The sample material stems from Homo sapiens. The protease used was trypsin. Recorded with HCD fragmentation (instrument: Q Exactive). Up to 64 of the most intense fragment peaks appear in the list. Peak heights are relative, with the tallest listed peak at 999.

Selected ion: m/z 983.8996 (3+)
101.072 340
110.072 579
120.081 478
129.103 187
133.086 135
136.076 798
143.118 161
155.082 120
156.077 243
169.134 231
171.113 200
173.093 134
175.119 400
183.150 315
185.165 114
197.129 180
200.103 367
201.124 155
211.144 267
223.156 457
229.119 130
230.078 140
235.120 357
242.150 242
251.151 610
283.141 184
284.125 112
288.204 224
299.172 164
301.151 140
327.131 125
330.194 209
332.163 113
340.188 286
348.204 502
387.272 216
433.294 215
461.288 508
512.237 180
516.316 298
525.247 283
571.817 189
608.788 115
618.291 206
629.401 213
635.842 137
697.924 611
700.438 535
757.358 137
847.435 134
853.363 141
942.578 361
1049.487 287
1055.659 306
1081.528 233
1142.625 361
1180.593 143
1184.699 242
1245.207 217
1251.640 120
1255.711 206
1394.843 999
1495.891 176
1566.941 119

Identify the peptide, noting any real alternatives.
LPHLPGLEDLGIQATPLELK[GG]AIEVLR
Assignment confidence: 99%

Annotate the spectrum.
101.072 (imm. Q), 110.072 (imm. H), 143.118 (GL-CO internal), 155.082 (PG internal), 171.113 (GL internal), 173.093 (AT internal), 175.119 (y1+), 183.150 (a2+), 200.103 (QA internal), 201.124 (DL-CO internal), 211.144 (b2+), 223.156 (HL-CO internal), 229.119 (DL internal), 235.120 (PH internal), 242.150 (IQ internal), 251.151 (HL internal), 283.141 (QAT-H2O internal), 288.204 (y2+), 299.172 (GIQ internal), 301.151 (QAT internal), 330.194 (b3-H2O+), 340.188 (PLE internal), 348.204 (b3+), 387.272 (y3+), 433.294 (a4+), 461.288 (b4+), 512.237 (PGLED internal), 516.316 (y4+), 571.817 (b11++), 629.401 (y5+), 697.924 (y11++), 700.438 (y6+), 942.578 (y7+), 1055.659 (y8+), 1142.625 (b11+), 1184.699 (y9+), 1245.207 (y22++), 1255.711 (b12+), 1394.843 (y11+), 1495.891 (y12+), 1566.941 (y13+)

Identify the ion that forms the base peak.
m/z 1394.843 represents y11+, namely the last 11 residues (PLELKAIEVLR), charge 1+.

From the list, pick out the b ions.
b2, b3, b4, b11 and b12.

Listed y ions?
y1, y2, y3, y4, y5, y6, y7, y8, y9, y11, y12, y13 and y22.

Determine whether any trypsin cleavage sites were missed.
None present.